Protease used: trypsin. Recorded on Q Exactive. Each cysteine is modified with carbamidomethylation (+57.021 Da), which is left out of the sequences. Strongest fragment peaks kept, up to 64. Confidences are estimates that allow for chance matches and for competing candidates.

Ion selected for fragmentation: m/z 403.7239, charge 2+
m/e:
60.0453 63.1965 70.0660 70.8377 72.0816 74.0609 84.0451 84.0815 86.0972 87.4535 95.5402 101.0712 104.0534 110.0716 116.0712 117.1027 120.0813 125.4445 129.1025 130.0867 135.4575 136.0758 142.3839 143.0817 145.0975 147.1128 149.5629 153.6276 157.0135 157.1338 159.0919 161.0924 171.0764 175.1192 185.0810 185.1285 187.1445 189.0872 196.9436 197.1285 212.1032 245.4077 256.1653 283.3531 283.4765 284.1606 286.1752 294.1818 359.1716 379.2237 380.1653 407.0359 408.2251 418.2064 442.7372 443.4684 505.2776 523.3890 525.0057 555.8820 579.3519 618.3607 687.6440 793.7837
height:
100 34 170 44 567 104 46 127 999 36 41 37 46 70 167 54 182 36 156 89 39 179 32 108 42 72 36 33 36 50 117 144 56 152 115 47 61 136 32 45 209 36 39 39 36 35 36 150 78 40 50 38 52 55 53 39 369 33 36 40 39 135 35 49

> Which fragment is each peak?
- 60.0453: a1
- 70.0660: imm(P)
- 74.0609: imm(T)
- 84.0815: imm(K-NH3)
- 86.0972: imm(L/I)
- 120.0813: imm(F)
- 129.1025: y1-H2O
- 130.0867: y1-NH3
- 147.1128: y1
- 161.0924: a2
- 171.0764: b2-H2O
- 189.0872: b2
- 212.1032: int(PN)
- 284.1606: b3-H2O
- 294.1818: y2
- 359.1716: int(PNF)
- 408.2251: y3
- 505.2776: y4
- 618.3607: y5

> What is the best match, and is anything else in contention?
- STLPNFK | 0.99

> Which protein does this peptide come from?
PX domain-containing protein (A0A8P4GFU0), residues 326 to 332; it is shared, with other genes numbering 9.

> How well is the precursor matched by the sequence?
Expected m/z 403.7240; deviation -0.2 ppm.

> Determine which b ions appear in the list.
b2.

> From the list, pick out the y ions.
y1, y2, y3, y4 and y5.